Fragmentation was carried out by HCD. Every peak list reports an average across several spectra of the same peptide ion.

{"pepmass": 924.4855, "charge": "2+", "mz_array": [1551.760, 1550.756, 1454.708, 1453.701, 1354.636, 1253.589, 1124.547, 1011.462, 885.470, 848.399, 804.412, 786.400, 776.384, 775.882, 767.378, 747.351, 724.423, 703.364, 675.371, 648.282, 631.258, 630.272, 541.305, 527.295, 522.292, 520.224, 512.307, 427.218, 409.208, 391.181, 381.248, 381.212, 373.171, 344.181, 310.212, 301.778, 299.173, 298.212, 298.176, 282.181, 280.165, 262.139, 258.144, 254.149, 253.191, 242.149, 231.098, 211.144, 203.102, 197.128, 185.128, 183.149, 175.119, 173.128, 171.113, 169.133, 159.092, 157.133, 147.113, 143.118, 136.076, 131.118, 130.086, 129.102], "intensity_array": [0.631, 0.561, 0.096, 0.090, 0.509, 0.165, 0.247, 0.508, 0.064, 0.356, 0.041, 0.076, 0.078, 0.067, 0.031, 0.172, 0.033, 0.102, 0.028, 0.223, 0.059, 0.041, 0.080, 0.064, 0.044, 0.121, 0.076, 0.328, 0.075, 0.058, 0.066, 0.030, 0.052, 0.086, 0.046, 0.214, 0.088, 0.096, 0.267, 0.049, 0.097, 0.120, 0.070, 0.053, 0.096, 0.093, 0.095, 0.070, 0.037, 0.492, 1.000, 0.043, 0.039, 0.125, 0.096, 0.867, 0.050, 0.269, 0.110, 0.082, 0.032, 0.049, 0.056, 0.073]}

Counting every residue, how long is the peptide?
16 residues long.

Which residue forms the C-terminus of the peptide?
Lysine, i.e. K.

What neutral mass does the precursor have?
It comes to 1846.956 Da, via (m/z − 1.00728) × 2.

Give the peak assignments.
| m/z | ion |
|---|---|
| 129.10 | y1-H2O |
| 130.09 | y1-NH3 |
| 136.08 | immonium Y |
| 147.11 | y1 |
| 157.13 | a2 |
| 169.13 | int PV-CO |
| 183.15 | int IP-CO |
| 185.13 | b2 |
| 197.13 | int PV |
| 203.10 | int TE-CO |
| 211.14 | int IP |
| 231.10 | int TE |
| 262.14 | y2 |
| 280.17 | int PVT-H2O |
| 282.18 | int AIP |
| 298.18 | int PVT |
| 298.21 | b3 |
| 299.17 | int PVT 13C |
| 310.21 | int IPV |
| 344.18 | int TEL |
| 373.17 | y3-H2O |
| 381.25 | int AIPV |
| 391.18 | y3 |
| 427.22 | int PVTE |
| 520.22 | y4 |
| 630.27 | y5-H2O |
| 631.26 | y5-NH3 |
| 648.28 | y5 |
| 703.36 | int PVTELY |
| 724.42 | b7 |
| 747.35 | y6 |
| 775.88 | y13^2 |
| 776.38 | y13^2 13C |
| 848.40 | y7 |
| 1011.46 | y8 |
| 1124.55 | y9 |
| 1253.59 | y10 |
| 1354.64 | y11 |
| 1453.70 | y12 |
| 1454.71 | y12 13C |
| 1550.76 | y13 |
| 1551.76 | y13 13C |

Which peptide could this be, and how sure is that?
IAIPVTELYTVQEEDK [99%]